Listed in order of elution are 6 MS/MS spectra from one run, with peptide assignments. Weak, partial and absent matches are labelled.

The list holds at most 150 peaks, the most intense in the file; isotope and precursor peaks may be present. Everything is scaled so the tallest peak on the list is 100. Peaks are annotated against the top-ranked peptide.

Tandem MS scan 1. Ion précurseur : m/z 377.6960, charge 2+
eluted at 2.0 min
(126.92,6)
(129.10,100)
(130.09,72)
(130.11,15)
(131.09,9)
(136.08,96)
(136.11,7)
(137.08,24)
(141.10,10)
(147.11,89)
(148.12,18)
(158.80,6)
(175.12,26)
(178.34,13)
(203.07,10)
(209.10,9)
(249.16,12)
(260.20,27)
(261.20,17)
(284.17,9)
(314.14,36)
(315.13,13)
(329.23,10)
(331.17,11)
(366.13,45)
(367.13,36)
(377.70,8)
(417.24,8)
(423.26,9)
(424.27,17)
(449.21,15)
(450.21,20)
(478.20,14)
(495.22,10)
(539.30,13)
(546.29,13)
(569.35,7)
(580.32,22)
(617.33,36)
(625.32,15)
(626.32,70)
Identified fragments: y(1) = 147.11 | y(5) = 546.29 | y(6) = 617.33 | b(2) = 209.10 | y(1)-H2O = 129.10 | y(1)-NH3 = 130.09 | y(1)-H2O 13C = 130.11 | y(1)-NH3 13C = 131.09 | y(1) 13C = 148.12
Best hit: HAAEQAK
Confidence: 0.35
Other candidates: nothing close
Neutral mass: 753.377 Da

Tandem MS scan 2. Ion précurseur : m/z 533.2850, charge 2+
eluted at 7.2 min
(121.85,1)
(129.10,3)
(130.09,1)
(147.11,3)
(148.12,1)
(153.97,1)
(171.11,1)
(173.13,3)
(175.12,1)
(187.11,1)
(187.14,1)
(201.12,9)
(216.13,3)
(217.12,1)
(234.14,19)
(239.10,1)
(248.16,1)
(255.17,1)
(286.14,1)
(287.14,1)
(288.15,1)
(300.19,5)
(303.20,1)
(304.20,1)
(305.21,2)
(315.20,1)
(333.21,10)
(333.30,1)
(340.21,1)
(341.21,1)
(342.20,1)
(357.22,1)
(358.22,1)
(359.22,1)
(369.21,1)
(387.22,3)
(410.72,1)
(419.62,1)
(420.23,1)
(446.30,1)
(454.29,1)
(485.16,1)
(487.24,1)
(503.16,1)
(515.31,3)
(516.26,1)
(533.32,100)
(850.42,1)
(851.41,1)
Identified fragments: no ion series assigned
Best hit: unassigned
Neutral mass: 1064.555 Da

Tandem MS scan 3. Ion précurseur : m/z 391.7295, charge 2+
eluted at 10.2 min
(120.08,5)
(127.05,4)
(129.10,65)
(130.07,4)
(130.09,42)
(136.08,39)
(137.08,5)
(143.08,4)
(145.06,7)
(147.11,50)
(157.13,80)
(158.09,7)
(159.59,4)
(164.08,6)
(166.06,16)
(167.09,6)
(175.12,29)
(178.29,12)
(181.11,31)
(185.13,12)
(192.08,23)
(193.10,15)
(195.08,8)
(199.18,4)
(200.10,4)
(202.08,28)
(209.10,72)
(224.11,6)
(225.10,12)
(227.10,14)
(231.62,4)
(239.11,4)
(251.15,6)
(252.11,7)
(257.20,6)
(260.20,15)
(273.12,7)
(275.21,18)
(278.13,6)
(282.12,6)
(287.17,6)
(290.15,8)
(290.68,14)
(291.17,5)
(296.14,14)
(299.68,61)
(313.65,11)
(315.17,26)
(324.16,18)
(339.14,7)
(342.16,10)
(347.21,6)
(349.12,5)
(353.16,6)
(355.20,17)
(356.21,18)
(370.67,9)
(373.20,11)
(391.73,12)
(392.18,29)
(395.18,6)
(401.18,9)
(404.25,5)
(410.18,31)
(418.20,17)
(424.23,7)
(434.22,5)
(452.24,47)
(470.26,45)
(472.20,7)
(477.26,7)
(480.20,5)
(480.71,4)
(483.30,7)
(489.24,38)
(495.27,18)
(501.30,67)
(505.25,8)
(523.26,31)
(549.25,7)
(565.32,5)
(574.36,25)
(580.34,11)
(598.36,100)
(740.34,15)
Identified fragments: no ion series assigned
Best hit: unidentified
Neutral mass: 781.444 Da

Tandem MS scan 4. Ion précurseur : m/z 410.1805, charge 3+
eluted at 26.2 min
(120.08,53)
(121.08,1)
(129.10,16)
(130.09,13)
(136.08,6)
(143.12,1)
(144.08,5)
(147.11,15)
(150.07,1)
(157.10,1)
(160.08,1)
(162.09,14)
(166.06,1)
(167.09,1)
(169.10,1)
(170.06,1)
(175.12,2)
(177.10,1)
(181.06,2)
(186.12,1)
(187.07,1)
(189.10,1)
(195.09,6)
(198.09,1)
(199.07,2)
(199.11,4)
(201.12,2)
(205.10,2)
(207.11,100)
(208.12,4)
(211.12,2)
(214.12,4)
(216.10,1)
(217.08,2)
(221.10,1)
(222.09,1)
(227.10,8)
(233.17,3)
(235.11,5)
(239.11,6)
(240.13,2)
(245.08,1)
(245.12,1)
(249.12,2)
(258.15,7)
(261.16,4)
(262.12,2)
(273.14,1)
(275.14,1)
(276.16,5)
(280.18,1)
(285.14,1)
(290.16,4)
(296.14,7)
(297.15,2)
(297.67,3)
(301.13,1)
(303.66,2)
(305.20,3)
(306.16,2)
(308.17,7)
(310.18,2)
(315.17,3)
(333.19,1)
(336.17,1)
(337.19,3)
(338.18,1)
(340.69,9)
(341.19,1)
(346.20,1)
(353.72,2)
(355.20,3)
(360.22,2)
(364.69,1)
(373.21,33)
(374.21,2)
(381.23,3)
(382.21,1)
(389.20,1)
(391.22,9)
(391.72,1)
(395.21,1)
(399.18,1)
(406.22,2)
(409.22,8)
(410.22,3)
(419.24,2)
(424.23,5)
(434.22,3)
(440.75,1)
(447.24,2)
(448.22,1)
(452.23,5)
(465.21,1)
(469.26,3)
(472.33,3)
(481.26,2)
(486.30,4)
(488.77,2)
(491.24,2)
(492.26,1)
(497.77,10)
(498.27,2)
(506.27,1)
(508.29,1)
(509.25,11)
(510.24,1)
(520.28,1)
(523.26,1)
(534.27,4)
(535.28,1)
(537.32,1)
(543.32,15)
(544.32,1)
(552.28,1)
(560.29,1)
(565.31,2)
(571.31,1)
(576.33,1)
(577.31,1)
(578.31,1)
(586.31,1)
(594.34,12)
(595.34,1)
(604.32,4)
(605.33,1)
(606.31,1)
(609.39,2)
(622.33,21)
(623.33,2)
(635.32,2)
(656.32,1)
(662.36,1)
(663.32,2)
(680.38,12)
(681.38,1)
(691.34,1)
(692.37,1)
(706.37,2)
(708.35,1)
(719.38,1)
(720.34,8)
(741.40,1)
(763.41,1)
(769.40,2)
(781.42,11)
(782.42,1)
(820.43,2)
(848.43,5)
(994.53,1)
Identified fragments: no ion series assigned
Best hit: unknown
Neutral mass: 1227.520 Da

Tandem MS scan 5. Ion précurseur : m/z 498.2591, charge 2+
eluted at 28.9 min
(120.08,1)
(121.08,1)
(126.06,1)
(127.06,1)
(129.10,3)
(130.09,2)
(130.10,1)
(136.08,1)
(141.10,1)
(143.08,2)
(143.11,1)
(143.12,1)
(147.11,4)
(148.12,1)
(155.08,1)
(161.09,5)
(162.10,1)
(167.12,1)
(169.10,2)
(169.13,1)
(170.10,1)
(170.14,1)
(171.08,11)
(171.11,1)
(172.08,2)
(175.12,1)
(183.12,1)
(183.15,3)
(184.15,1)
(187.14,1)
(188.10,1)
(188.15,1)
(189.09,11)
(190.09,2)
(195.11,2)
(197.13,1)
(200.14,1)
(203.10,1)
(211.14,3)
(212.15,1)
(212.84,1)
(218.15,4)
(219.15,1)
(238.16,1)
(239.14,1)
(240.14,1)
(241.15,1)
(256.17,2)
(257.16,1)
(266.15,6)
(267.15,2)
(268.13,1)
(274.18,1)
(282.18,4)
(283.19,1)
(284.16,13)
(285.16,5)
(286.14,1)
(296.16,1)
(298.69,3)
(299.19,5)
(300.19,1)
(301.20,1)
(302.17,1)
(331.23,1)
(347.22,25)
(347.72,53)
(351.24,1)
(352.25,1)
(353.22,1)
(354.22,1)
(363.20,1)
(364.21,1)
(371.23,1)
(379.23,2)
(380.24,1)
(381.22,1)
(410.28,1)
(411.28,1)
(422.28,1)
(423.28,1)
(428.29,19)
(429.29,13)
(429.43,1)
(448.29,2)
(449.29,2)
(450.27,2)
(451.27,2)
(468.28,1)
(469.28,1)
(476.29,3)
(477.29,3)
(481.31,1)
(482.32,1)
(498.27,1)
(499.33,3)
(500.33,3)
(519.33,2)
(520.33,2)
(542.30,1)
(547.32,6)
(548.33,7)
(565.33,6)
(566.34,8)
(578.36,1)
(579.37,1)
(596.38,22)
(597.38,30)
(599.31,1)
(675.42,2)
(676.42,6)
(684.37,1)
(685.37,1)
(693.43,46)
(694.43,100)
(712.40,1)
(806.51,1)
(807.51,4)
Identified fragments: no ion series assigned
Best hit: unknown
Neutral mass: 994.504 Da

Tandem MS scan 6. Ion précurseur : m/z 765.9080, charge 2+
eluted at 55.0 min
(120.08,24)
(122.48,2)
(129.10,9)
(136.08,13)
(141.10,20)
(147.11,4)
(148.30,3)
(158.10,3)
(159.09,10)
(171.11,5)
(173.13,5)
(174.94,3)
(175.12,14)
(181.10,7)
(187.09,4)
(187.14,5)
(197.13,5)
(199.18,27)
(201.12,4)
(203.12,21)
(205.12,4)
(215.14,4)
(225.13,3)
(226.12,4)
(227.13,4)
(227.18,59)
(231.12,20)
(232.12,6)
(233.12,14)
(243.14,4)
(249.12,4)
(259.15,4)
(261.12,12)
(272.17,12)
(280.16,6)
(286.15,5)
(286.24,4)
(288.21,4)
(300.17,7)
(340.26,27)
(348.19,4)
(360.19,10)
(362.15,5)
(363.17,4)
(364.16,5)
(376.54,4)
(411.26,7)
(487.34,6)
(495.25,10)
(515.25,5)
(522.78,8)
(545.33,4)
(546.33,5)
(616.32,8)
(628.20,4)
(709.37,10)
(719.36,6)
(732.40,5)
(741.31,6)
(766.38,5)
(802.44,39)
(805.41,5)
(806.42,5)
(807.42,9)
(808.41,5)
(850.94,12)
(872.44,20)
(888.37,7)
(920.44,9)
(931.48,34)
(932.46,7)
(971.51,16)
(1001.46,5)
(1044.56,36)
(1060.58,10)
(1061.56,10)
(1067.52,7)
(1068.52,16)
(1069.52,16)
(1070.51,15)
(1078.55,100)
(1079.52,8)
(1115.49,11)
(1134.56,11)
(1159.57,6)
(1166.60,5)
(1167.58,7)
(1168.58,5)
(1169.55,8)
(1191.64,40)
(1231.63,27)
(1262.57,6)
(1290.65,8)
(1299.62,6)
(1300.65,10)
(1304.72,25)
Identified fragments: y(1) = 147.11 | y(3) = 348.19 | y(4) = 495.25 | y(6) = 709.37 | y(7) = 872.44 | y(8) = 971.51 | y(9) = 1134.56 | y(10) = 1231.63 | y(10)++ = 616.32 | b(2) = 300.17 | y(1)-H2O = 129.10 | y(2)-H2O = 243.14 | a(2) = 272.17 | F immonium = 120.08 | Y immonium = 136.08 | W immonium = 159.09
Best hit: IWPYVYTLFSNK
Confidence: 0.85
Other candidates: nothing close
Elemental formula: C77H107N15O18 | Neutral mass: 1529.801 Da
Likely also present: ILLIFEGTNEILR (2+, m/z 765.95): y(1) = 175.12 | b(2) = 227.18 | b(3) = 340.26 | y(7) = 802.44 | y(8) = 931.48 | y(9) = 1078.55 | y(10) = 1191.64

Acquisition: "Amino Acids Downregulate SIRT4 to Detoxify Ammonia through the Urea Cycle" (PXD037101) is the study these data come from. Biological source: Mus musculus. Conditions of this sample: material: liver; extract: carbamyl-lysine peptide immunoenrichment. Enzyme: trypsin. Instrument = Orbitrap Fusion Lumos; fragmentation = HCD.